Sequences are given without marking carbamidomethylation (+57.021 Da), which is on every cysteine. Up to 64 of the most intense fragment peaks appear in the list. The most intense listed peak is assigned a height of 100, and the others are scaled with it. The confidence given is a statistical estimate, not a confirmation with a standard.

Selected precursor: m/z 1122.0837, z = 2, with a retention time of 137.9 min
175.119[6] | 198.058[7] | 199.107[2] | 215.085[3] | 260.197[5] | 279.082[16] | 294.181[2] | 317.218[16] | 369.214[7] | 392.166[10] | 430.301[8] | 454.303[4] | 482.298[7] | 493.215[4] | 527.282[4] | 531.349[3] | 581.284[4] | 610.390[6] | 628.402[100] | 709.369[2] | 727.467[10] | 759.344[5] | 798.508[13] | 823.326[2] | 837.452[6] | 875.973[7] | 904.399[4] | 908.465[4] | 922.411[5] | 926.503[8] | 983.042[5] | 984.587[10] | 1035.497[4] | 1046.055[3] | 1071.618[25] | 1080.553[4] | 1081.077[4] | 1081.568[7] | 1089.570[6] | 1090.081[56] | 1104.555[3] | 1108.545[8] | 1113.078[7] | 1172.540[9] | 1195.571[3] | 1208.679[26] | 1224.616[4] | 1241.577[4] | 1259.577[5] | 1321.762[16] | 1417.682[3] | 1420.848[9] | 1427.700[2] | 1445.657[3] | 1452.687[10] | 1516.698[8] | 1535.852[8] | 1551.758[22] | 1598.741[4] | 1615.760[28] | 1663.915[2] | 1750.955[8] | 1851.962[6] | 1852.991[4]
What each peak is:
260.197  y(2)
317.218  y(3)
430.301  y(4)
531.349  y(5)
628.402  y(6)
727.467  y(7)
798.508  y(8)
984.587  y(9)
1071.618  y(10)
1208.679  y(11)
1321.762  y(12)
1535.852  y(14)
1663.915  y(15)
1750.955  y(16)
875.973  y(16)(2+)
926.503  y(17)(2+)
983.042  y(18)(2+)
279.082  b(2)
392.166  b(3)
493.215  b(4)
823.326  b(7)
922.411  b(8)
1172.540  b(10)
1259.577  b(11)
1445.657  b(12)
1516.698  b(13)
1615.760  b(14)
610.390  y(6)-H2O
215.085  b(2)-CH4SO
904.399  b(8)-H2O
1108.545  b(10)-CH4SO
1195.571  b(11)-CH4SO
1241.577  b(11)-H2O
1452.687  b(13)-CH4SO
1551.758  b(14)-CH4SO
1598.741  b(14)-NH3
1090.081  parent-CH4SO(2+)
1113.078  parent-H2O(2+)
199.107  internal-PT
369.214  internal-AVPT
482.298  internal-PTLGL
Hits: {"MM(ox)ITSQDVLHSWAVPTLGLK": "70%", "M(ox)MITSQDVLHSWAVPTLGLK": "30%"}
Same sequence; the site is what is uncertain.
From protein: Cytochrome c oxidase subunit 2 (MT-CO2, P00403)
Measured neutral mass: 2242.153 Da

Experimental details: Taxonomy: Homo sapiens. Sample details: material: colon mucosal biopsy (sigmoid colon); clinical group: healthy; treatment: formalin-fixed paraffin-embedded; time: 30 min at room temperature before stabilization; method: label-free nanoLC-MS/MS, Q Exactive Plus, positive HCD. Proteolytic enzyme: trypsin. Fragmentation | HCD.